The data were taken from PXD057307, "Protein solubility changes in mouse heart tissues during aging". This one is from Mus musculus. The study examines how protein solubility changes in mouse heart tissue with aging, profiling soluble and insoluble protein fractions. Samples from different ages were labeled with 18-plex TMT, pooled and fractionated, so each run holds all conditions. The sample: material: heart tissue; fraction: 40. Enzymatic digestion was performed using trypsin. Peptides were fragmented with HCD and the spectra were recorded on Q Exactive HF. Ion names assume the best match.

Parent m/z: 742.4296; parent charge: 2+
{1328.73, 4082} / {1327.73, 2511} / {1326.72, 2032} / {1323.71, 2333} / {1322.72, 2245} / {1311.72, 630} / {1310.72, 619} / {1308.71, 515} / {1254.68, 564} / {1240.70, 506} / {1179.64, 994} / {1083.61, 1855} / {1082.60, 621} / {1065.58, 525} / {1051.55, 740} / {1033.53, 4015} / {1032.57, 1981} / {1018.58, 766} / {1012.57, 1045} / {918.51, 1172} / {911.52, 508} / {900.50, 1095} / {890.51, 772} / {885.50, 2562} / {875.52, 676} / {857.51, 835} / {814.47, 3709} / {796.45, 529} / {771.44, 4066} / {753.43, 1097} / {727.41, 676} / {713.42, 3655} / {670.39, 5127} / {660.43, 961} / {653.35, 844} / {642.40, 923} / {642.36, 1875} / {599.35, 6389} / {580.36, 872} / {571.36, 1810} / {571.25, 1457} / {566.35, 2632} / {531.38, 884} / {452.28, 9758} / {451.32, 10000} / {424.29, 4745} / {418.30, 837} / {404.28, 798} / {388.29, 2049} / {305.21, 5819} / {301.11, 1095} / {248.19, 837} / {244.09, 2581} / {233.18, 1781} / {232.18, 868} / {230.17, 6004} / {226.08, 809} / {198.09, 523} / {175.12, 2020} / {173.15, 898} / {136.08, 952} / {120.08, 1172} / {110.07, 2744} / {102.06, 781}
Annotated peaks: 120.08 [immonium F]; 305.21 [cleaved tag]; 424.29 [a1]; 451.32 [y1]; 452.28 [b1]; 566.35 [y2]; 571.36 [a2]; 599.35 [b2]; 642.40 [a3]; 670.39 [b3]; 713.42 [y3]; 753.43 [b4-H2O]; 771.44 [b4]; 796.45 [y4-H2O]; 814.47 [y4]; 885.50 [y5]; 890.51 [a5]; 900.50 [b5-H2O]; 918.51 [b5]; 1032.57 [y6]; 1033.53 [b6]
Leading candidate: [TMTpro]-FFATFDK[TMTpro]
Match confidence: very high
Other possibilities: none
Mods: a TMTpro tag on the N-terminus and a TMTpro tag on K7; Molecular formula: C60[13C]14H108N10[15N]4O17; Monoisotopic mass: 1482.8368 Da; Error: +5.3 ppm; Intensity explained: 56%; Bonds covered: 6 of 6; Source protein: Calsequestrin-2 (Casq2, O09161); Location: 195-201; Order taken from the database: none